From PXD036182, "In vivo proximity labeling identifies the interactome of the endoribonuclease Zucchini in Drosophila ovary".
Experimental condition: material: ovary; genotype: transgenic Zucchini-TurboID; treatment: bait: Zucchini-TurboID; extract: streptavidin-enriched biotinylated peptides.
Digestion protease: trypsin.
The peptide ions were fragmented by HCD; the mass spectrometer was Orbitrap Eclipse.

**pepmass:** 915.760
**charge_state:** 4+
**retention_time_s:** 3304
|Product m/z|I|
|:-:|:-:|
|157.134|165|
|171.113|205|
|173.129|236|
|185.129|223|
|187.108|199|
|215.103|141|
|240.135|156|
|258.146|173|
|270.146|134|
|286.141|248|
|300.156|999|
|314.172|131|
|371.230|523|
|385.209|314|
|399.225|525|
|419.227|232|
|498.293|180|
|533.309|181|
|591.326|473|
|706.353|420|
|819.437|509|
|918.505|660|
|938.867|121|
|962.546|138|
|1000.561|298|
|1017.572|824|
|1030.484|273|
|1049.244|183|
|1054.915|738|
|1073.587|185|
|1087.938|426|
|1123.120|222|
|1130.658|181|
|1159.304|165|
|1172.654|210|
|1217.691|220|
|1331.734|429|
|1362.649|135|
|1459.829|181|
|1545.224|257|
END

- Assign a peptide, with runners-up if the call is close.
  IADVVYNASNNELVRTKTLVKNSIVVIDATPFR
ID confidence: near certain, 99%

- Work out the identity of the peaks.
  591.326 [y5] | 706.353 [y6] | 819.437 [y7] | 918.505 [y8] | 1017.572 [y9] | 1130.658 [y10] | 1217.691 [y11] | 1331.734 [y12] | 1459.829 [y13] | 938.867 [y25³⁺] | 962.546 [y26³⁺] | 1000.561 [y27³⁺] | 1054.915 [y28³⁺] | 1087.938 [y29³⁺] | 1159.304 [y31³⁺] | 185.129 [b2] | 300.156 [b3] | 399.225 [b4] | 498.293 [b5] | 1030.484 [b10-NH3] | 157.134 [a2] | 371.230 [a4] | 187.108 [DV-CO internal] | 215.103 [DV internal] | 270.146 [ATP internal] | 286.141 [ADV internal] | 314.172 [DVV internal] | 385.209 [ADVV internal]

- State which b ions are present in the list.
  b2, b3, b4 and b5.

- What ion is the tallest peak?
  You are looking at b3 at m/z 300.156, which corresponds to the first 3 residues (IAD), charge 1+.

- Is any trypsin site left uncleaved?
  Yes: after R15, K17 and K21 (3 in all).